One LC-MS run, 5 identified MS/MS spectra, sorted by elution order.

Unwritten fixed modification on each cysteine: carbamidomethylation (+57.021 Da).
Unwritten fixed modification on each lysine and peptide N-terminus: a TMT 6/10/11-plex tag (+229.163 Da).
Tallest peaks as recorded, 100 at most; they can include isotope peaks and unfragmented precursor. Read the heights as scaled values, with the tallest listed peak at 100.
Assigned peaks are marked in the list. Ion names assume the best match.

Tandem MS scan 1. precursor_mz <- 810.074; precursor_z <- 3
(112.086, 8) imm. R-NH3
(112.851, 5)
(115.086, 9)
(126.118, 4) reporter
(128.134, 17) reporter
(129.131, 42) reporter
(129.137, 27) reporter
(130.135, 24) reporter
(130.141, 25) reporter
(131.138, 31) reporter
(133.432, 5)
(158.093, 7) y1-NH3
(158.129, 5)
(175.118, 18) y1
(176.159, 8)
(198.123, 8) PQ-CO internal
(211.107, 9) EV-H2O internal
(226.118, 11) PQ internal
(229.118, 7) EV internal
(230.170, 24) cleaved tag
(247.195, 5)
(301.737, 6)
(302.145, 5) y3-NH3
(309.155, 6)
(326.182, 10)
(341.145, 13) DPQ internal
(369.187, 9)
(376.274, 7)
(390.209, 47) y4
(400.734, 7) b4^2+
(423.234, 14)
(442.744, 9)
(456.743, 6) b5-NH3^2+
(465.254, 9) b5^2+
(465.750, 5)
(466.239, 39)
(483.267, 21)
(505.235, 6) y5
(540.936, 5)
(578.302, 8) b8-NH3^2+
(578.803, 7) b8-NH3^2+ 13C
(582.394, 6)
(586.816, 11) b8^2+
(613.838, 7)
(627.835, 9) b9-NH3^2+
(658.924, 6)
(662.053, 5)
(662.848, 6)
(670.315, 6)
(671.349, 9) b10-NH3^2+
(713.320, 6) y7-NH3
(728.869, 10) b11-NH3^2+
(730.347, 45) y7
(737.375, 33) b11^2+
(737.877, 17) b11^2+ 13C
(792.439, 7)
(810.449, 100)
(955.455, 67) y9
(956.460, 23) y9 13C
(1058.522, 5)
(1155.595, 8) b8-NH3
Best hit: RREEEVSGVSDPQPQDAGSR
Confidence in the match: good, 90%
Bond coverage: 8 of 19
From protein: E3 SUMO-protein ligase CBX4 (CBX4, O00257)
Protein positions: 327-346
Precursor neutral mass: 2427.200 Da

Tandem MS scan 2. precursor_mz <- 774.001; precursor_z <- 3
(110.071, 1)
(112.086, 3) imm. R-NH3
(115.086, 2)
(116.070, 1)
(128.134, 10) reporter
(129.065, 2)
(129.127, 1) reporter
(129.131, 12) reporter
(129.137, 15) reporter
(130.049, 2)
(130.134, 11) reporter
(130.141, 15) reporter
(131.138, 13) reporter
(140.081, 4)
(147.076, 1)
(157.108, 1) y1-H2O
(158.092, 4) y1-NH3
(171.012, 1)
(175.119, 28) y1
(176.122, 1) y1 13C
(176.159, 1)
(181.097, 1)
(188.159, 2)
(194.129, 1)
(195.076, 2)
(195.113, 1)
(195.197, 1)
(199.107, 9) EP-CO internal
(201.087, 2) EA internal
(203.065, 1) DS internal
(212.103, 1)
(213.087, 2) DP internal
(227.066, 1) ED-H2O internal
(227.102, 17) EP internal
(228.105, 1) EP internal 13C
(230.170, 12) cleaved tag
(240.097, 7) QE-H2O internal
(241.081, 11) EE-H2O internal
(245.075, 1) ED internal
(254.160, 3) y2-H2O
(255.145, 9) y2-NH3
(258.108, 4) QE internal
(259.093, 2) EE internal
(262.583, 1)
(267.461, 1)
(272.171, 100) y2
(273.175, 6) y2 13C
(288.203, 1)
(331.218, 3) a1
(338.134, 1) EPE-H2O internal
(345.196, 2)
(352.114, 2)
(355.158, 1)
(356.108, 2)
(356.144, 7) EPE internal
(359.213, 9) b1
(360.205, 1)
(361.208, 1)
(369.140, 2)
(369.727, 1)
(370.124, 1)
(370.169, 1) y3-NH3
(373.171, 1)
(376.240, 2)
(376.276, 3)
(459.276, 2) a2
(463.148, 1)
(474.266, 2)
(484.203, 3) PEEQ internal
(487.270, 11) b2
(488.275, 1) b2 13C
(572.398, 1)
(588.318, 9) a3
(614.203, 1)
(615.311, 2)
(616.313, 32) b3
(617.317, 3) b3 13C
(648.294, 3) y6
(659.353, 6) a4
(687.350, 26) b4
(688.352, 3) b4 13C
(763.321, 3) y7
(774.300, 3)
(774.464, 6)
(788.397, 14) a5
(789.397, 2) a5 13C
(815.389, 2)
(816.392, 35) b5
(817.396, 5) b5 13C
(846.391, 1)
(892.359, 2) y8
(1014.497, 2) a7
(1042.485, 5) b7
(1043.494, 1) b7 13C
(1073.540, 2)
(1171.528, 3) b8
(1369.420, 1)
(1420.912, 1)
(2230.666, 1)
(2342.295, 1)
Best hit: EQEAEPEEQEEDSSSDPR
Confidence in the match: firm, 99%
Bond coverage: 12 of 17
From protein: Microfibrillar-associated protein 1 (MFAP1, P55081)
Protein positions: 68-85
Precursor neutral mass: 2318.981 Da

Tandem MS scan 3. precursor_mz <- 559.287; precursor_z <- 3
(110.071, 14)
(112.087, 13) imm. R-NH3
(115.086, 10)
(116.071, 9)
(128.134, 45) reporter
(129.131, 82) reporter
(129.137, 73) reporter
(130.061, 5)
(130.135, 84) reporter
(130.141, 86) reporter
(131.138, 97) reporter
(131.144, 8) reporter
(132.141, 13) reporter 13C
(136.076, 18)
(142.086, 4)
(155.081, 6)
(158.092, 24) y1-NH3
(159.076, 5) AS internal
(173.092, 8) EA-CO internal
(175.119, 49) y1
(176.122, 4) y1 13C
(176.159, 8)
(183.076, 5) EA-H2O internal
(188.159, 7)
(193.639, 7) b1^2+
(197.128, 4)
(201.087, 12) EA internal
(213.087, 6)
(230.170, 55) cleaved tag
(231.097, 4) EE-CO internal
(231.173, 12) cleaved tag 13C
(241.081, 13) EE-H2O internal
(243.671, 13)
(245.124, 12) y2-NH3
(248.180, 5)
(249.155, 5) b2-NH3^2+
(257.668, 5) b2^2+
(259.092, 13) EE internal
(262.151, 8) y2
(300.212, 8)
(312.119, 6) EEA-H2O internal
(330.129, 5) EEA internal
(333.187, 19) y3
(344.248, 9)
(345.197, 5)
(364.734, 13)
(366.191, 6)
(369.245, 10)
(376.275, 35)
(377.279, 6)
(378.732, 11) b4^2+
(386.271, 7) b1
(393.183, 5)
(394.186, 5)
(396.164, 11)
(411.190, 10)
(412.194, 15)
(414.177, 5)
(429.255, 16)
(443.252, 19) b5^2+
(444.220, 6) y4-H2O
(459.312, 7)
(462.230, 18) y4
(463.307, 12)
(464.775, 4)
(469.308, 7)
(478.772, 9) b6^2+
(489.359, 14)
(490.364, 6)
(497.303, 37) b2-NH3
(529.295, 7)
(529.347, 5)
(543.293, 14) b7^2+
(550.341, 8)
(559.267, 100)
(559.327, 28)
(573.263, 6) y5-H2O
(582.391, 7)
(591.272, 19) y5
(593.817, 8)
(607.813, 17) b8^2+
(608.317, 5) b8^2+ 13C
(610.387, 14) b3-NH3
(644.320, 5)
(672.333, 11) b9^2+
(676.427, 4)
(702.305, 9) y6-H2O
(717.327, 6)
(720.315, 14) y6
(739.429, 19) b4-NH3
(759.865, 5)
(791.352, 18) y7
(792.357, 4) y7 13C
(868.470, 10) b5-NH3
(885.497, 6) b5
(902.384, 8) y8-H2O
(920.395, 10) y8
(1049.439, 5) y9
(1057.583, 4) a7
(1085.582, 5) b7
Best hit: RQLEEAEEEASR
Confidence in the match: firm, 99%
Bond coverage: 11 of 11
From protein: Myosin-14 (MYH14, Q7Z406)
Protein positions: 1901-1912
Precursor neutral mass: 1674.839 Da

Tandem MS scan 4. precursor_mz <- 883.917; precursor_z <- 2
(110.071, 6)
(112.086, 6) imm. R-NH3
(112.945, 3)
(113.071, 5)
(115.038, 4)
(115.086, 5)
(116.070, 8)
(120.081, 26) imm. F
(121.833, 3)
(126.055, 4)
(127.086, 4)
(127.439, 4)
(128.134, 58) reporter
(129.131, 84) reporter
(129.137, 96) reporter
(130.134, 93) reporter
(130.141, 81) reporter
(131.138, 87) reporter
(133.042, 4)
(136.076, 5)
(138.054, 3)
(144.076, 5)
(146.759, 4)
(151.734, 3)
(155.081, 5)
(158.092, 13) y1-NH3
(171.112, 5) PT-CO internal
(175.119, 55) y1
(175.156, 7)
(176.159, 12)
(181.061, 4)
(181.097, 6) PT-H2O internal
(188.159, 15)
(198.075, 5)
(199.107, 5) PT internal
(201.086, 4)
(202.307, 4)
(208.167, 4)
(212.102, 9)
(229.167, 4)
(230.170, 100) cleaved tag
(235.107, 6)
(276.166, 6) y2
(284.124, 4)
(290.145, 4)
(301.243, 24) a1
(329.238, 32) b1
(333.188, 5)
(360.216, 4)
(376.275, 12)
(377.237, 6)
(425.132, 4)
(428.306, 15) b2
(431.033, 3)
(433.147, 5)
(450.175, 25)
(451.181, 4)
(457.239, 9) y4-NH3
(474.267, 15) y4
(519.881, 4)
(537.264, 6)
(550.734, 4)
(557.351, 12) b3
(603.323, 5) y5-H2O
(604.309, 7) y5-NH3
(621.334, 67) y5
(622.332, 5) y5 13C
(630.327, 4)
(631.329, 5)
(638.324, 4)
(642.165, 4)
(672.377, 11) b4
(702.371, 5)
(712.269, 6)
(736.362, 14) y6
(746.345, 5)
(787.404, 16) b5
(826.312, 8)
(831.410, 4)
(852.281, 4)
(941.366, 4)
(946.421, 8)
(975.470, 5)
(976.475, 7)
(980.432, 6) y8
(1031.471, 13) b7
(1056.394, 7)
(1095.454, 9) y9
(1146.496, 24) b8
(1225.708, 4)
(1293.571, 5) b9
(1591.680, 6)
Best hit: VVEDDEDDFPTTR
Confidence in the match: firm, 99%
Bond coverage: 10 of 12
From protein: Ceramide transfer protein (CERT1, Q9Y5P4)
Protein positions: 199-211
Precursor neutral mass: 1765.819 Da

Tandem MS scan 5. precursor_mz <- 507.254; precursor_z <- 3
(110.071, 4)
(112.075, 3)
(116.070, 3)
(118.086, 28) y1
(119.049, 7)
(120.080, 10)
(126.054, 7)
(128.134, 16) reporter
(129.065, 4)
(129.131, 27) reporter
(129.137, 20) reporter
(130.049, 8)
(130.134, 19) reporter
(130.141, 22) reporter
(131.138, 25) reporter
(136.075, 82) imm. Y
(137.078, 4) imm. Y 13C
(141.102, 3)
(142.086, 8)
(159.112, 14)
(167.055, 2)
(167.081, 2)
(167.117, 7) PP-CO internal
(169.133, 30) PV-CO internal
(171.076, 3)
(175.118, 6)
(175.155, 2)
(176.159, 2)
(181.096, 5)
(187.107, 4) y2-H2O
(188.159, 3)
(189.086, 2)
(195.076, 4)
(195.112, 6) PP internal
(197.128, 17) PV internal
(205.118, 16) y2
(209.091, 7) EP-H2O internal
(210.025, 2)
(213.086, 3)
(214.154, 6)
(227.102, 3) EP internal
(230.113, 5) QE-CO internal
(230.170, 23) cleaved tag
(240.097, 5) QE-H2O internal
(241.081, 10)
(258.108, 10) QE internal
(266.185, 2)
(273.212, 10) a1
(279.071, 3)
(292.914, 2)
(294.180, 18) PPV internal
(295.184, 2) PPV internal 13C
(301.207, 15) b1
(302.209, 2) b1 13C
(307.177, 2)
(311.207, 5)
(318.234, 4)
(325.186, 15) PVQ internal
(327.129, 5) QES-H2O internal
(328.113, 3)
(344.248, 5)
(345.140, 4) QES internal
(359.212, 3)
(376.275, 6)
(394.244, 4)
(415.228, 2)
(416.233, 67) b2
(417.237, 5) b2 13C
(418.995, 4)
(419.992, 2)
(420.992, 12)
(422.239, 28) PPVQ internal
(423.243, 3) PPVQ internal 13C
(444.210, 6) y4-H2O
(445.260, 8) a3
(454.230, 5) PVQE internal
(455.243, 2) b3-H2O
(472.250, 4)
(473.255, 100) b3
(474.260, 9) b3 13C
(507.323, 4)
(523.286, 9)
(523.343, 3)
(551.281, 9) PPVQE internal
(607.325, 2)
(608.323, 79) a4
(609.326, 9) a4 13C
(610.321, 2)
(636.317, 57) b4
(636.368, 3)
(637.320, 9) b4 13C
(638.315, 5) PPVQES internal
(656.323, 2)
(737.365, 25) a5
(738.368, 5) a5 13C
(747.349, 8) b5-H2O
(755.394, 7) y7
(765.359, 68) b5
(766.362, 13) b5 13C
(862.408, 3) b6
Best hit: ADGYEPPVQESV
Confidence in the match: firm, 99%
Bond coverage: 8 of 11
From protein: Small ribosomal subunit protein eS1 (RPS3A, P61247)
Protein positions: 253-264
Precursor neutral mass: 1518.740 Da

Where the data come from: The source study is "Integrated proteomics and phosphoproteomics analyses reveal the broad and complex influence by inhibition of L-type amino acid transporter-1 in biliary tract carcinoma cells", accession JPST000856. The biological source of the sample is Homo sapiens. Protease used: trypsin. Spectrometer: Q Exactive.